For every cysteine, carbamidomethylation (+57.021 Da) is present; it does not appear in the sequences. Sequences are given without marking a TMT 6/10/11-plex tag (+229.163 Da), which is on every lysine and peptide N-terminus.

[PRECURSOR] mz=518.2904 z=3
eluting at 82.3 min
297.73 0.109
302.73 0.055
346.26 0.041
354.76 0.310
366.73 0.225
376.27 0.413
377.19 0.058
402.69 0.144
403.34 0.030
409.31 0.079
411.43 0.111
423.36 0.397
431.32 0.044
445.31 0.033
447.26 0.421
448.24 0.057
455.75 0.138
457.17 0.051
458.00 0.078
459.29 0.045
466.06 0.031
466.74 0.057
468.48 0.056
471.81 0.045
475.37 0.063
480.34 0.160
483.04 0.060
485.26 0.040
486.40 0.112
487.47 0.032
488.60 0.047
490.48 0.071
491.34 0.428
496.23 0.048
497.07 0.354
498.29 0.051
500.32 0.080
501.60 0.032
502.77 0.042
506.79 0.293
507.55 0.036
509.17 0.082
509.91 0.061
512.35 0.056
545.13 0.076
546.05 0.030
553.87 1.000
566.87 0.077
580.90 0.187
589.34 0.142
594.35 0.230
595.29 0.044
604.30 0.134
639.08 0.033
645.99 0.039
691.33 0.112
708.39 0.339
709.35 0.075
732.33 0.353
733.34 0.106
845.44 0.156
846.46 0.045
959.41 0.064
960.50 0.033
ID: NLM[Oxidation]QLNM[Oxidation]AK
Match confidence: very strong
Runners-up: none found
Formula: C60[13C]8H119N15[15N]2O19S2 | Intensity explained: 62% | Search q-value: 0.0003 | Species: Mus musculus | Residues whose order the peaks leave open: N1-L2
Ions assigned: [(297.73, "y3^2+"), (354.76, "y4^2+"), (366.73, "b4^2+"), (376.27, "y1"), (377.19, "y1 iso1"), (411.43, "y5^2+"), (423.36, "b5^2+"), (447.26, "y2"), (448.24, "y2 iso1"), (457.17, "b2"), (475.37, "y6^2+"), (480.34, "b6^2+"), (553.87, "b7^2+"), (589.34, "b8^2+"), (594.35, "y3"), (595.29, "y3 iso1"), (604.30, "b3"), (691.33, "y4-17"), (708.39, "y4"), (709.35, "y4 iso1"), (732.33, "b4"), (733.34, "b4 iso1"), (845.44, "b5"), (846.46, "b5 iso1"), (959.41, "b6"), (960.50, "b6 iso1")]

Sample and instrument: Biological source: Mus musculus. The sample was digested using trypsin. Spectra from Orbitrap Fusion Lumos, fragmentation method CID. MS2 resolution: low (0.5 m/z tolerance).